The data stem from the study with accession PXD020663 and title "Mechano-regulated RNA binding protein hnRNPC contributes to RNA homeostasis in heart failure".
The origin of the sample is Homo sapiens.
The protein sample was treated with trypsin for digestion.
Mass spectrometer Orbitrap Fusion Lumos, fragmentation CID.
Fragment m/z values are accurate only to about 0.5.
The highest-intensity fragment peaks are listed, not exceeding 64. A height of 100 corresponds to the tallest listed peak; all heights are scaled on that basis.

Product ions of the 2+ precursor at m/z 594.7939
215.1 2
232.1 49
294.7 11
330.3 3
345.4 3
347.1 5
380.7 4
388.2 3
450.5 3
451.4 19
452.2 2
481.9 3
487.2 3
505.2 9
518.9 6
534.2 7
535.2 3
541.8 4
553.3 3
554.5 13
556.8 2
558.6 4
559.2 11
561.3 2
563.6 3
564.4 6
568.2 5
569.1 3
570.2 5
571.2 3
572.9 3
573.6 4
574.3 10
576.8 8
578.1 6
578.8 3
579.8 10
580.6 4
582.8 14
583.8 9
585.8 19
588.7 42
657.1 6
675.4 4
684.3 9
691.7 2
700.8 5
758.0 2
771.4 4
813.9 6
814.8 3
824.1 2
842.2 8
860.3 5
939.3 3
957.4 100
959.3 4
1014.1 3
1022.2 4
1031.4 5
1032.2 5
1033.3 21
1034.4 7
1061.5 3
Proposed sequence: (tmtpro)-SYESAN(deam)GR
Confidence: high, 98%
Modifications: a TMTpro tag on the N-terminus and deamidation on N6; Calculated monoisotopic mass: 1187.5743 Da; Bonds covered: 4 of 7; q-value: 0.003; Protein match: Putative RNA-binding protein Luc7-like 2 (LUC7L2, Q9Y383); Residues: 370-377; Species: Homo sapiens; Measured neutral mass: 1187.573 Da
Interpreted peaks: b_6+ at 957.4, y_2+ at 232.1, precursor-H2O++ at 585.8, b_3+ at 684.3, y_5+ at 505.2, y_3+ at 347.1, b_4+ at 771.4, y_5-H2O+ at 487.2, y_2-NH3+ at 215.1